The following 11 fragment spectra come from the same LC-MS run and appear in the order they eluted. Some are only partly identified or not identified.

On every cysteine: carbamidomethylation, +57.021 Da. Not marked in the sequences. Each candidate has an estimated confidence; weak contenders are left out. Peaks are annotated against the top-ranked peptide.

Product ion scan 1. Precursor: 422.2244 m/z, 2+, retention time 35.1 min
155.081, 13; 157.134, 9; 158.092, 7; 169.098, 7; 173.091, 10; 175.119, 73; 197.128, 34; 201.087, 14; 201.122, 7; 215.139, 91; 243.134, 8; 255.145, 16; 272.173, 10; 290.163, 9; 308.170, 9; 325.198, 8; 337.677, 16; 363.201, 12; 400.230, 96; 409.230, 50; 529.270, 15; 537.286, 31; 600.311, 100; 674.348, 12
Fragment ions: none
Top candidate: none found
Measured neutral mass: 842.434 Da

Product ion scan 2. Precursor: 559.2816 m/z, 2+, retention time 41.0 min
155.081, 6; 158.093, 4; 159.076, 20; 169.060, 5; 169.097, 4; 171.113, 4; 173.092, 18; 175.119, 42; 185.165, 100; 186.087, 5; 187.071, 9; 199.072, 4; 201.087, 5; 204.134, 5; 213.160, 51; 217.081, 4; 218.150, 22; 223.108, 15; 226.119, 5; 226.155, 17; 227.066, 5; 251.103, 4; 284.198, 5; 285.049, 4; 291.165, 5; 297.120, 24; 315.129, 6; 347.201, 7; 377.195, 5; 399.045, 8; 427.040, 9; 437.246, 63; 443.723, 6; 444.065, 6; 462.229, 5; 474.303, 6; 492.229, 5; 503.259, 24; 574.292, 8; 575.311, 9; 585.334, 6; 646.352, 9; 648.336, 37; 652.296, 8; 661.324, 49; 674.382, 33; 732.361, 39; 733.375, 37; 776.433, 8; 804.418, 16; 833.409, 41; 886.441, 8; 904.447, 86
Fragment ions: none
Top candidate: no peptide assigned
Measured neutral mass: 1116.549 Da
Part of the spectrum fits: VIATASAGAAER, charge 2, m/z 558.80; its peaks: y1 175.119, b2 213.160, b3 284.198, y5 503.259, y6 574.292, y7 661.324, y8 732.361, y9 833.409, y10 904.447

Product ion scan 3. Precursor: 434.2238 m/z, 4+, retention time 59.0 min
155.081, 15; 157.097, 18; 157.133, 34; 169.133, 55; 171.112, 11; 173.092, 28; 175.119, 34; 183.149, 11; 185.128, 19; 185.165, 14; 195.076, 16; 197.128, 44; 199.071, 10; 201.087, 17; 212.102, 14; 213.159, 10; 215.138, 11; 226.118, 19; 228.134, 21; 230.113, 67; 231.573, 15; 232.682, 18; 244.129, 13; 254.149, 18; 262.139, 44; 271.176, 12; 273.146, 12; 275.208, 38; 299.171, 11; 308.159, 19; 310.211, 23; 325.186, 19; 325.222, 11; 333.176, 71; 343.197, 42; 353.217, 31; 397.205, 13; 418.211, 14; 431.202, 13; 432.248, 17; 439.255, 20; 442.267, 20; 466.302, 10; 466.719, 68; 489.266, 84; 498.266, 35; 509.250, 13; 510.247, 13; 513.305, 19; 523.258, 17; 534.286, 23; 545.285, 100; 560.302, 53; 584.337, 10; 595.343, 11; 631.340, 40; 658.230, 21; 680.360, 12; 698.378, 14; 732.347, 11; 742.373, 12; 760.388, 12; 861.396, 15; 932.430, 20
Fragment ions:
175.119 y1
932.430 y8
466.719 y8^2
523.258 y9^2
157.097 b2
271.176 y2-NH3
Top candidate: GVIVAM[Oxidation]TLEEAEDAIR via the M+1 peak
Confidence: 20%
Alternatives: IQALRGYDAEIEEAR, 5%; LQALRGYDAEIEEAR, 5%
Measured neutral mass: 1732.866 Da (M+1 peak)

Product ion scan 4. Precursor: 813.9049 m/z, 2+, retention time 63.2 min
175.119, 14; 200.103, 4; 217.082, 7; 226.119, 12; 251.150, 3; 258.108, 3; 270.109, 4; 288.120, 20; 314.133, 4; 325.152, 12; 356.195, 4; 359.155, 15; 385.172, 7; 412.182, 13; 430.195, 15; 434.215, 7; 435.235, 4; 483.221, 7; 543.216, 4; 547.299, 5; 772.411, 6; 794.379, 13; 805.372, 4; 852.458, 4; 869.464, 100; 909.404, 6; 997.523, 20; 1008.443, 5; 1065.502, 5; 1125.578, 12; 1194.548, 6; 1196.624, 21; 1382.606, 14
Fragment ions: none
Top candidate: unknown
Measured neutral mass: 1625.795 Da

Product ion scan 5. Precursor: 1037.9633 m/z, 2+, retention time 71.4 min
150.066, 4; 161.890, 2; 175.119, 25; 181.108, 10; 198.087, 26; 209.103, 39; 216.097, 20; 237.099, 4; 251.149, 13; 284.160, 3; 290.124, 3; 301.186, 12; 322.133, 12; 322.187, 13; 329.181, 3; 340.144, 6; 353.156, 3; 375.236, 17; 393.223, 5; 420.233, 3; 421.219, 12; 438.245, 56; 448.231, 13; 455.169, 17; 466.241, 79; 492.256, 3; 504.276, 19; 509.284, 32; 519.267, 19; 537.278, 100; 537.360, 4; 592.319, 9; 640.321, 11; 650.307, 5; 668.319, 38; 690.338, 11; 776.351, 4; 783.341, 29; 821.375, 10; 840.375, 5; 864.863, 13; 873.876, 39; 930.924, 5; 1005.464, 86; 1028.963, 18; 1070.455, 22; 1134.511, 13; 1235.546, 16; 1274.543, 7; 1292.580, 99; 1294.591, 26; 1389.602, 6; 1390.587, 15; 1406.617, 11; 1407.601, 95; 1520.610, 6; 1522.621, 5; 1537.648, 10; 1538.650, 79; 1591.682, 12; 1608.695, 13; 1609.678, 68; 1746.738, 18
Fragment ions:
175.119 y1
375.236 y3
504.276 y4
690.338 y6
821.375 y7
1005.464 y9
1134.511 y10
1235.546 y11
1292.580 y12
1406.617 y13
1537.648 y14
1608.695 y15
216.097 b3
329.181 b4
466.241 b5
537.278 b6
668.319 b7
1389.602 y13-NH3
1591.682 y15-NH3
864.863 y16-NH3^2
198.087 b3-H2O
448.231 b5-H2O
519.267 b6-H2O
650.307 b7-H2O
301.186 a4
438.245 a5
509.284 a6
640.321 a7
1028.963 parent-NH3^2
181.108 int(HA-CO)
209.103 int(HA)
251.149 int(LH)
322.187 int(ALH)
340.144 int(HAM)
393.223 int(ALHA)
1538.650 y14 M+1
Top candidate: GSALHAMNGTEPSMGEESIR via the M+1 peak
Confidence: 90%
Alternatives: none
Chemical formula: C83H136N26O32S2
Cleavages seen: 14 of 19
Measured neutral mass: 2073.912 Da (M+1 peak)

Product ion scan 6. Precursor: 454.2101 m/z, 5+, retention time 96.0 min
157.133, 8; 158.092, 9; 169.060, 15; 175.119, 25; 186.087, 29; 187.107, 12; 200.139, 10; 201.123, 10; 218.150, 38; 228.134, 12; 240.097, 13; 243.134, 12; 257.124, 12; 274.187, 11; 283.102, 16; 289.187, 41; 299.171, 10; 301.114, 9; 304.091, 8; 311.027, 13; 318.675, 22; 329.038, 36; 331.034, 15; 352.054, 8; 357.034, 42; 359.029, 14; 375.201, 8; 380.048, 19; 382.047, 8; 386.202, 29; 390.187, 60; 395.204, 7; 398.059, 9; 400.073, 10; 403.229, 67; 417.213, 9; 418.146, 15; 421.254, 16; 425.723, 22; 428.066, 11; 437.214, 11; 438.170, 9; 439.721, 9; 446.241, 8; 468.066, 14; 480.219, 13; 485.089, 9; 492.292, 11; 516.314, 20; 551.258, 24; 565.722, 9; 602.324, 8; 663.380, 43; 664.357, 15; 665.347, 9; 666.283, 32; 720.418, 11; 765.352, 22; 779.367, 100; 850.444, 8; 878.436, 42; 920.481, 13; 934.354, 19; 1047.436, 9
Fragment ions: none
Top candidate: no peptide assigned
Measured neutral mass: 2266.014 Da

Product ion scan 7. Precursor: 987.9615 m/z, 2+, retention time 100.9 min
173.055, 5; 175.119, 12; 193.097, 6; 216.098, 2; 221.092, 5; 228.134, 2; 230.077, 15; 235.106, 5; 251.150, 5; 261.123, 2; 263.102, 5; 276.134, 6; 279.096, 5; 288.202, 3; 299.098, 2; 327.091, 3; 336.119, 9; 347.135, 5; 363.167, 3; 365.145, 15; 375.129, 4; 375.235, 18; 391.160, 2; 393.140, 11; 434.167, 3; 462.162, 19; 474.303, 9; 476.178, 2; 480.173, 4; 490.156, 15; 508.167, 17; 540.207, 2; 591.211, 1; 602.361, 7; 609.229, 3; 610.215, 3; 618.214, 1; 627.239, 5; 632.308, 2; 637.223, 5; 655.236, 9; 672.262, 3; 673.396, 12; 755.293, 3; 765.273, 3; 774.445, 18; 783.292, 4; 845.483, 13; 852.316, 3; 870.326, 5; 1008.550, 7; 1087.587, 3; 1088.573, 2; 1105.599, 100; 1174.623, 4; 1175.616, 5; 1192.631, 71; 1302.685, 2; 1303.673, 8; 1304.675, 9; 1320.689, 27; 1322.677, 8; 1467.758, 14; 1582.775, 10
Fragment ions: none
Top candidate: unidentified
Measured neutral mass: 1973.908 Da

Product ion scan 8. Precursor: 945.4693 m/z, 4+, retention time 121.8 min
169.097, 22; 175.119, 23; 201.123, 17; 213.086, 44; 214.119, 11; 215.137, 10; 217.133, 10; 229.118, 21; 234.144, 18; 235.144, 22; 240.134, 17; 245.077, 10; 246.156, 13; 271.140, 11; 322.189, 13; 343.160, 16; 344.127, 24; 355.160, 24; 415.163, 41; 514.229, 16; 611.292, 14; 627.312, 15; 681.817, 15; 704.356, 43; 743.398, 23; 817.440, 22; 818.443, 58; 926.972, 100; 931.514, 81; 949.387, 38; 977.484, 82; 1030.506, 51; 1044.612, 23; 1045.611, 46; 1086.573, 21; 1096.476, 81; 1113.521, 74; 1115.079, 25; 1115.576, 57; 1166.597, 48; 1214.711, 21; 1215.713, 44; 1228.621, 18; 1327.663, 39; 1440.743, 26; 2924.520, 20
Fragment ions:
175.119 y1
246.156 y2
1115.576 y11
977.484 y19^2
213.086 b2
1166.597 b11
1030.506 b20^2
Top candidate: DPLPRWTGGSVTLMGDAAHPTYPVGSNGASQAILDAR
Confidence: 60%
Alternatives: none
Measured neutral mass: 3777.848 Da

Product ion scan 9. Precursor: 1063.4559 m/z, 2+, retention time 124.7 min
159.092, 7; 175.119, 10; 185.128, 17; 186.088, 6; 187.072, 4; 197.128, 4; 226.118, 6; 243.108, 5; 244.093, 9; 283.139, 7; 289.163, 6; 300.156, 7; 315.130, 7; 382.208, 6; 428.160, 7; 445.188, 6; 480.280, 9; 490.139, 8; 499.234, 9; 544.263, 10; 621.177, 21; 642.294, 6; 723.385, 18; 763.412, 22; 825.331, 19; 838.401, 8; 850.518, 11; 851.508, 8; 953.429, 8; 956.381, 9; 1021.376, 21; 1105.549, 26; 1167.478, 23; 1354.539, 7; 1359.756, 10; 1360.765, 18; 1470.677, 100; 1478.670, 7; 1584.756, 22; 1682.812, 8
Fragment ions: none
Top candidate: no peptide assigned
Measured neutral mass: 2124.897 Da

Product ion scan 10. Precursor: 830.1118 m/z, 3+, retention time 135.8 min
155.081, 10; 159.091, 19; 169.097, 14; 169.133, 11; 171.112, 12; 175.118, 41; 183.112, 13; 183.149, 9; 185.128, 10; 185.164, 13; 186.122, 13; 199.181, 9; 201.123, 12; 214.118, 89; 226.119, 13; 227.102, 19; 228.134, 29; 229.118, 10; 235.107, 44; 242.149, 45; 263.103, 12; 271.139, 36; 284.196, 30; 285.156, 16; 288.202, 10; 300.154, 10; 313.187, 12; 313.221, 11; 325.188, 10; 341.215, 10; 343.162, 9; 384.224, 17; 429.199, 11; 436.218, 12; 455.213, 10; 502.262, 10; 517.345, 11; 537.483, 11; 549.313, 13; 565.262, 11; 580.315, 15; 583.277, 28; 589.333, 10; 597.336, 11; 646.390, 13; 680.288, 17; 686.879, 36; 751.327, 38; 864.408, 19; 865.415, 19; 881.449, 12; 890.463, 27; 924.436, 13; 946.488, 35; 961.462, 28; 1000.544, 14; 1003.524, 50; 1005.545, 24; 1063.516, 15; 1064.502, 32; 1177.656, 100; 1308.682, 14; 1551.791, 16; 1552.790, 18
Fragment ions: none
Top candidate: no confident match
Measured neutral mass: 2487.314 Da

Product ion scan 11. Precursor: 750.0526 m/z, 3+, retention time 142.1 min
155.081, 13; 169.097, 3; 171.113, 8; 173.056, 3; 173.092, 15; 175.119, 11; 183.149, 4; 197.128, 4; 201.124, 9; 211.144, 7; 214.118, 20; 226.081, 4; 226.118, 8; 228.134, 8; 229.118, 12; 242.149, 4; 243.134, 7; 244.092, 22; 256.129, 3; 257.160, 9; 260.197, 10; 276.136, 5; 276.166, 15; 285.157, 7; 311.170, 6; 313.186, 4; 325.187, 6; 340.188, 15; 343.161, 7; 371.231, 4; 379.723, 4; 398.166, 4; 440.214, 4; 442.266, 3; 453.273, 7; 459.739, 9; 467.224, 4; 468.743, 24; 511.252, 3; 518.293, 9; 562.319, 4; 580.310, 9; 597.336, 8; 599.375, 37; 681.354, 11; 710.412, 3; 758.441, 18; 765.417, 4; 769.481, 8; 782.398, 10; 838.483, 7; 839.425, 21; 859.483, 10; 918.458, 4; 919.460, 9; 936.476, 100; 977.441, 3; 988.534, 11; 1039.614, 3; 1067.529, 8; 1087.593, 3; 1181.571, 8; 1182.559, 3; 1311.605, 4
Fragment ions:
175.119 y1
276.166 y2
518.293 y4
681.354 y5
782.398 y6
839.425 y7
936.476 y8
468.743 y8^2
1067.529 y9
1181.571 y10
214.118 b2
313.186 b3
597.336 b6
710.412 b7
838.483 b9
918.458 y8-H2O
919.460 y8-NH3
459.739 y8-H2O^2
467.224 b5-NH3
580.310 b6-NH3
155.081 int(PG)
171.113 int(IG)
201.124 int(VE-CO)
226.081 int(EN-H2O)
228.134 int(NI)
229.118 int(VE)
242.149 int(IGA)
243.134 int(LE)
244.092 int(EN)
256.129 int(PGT)
285.157 int(GNI)
343.161 int(VEN)
Top candidate: VNVGNIIGAVENMPGTYLETR via the M+1 peak
Confidence: 90%
Alternatives: none
Chemical formula: C97H159N27O32S
Cleavages seen: 14 of 20
Measured neutral mass: 2247.136 Da (M+1 peak)

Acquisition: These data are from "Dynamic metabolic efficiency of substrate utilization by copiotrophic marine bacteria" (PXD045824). The study covers Alteromonas macleodii and Ruegeria pomeroyi DSS-3. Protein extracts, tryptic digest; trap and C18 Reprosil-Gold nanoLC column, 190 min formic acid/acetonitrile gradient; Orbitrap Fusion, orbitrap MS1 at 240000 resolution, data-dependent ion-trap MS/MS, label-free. The sample: strain: DSS-3; material: cells; medium: acetate. Digestion enzyme: trypsin. Spectra from Orbitrap Fusion.